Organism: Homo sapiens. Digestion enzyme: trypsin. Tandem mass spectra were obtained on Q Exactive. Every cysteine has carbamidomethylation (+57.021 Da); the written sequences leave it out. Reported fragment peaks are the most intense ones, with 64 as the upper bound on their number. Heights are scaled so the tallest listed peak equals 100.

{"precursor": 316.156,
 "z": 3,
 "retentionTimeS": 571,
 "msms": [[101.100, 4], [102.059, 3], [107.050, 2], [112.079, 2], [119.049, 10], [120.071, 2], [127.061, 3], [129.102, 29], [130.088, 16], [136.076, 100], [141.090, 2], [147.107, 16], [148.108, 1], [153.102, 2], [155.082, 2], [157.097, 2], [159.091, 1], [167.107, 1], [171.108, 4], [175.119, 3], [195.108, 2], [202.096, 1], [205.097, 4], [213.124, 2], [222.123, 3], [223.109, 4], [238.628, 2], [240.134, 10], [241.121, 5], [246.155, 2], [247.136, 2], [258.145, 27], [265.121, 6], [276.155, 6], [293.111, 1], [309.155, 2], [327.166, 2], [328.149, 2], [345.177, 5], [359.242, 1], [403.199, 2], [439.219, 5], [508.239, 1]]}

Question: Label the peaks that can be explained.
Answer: 276.16: y2; 439.22: y3; 258.15: b2; 345.18: b3; 508.24: b4; 129.10: y1-H2O; 130.09: y1-NH3; 240.13: b2-H2O; 241.12: b2-NH3; 327.17: b3-H2O; 328.15: b3-NH3; 293.11: internal-YE; 136.08: imm. Y

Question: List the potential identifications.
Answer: KESYYEK, 0.95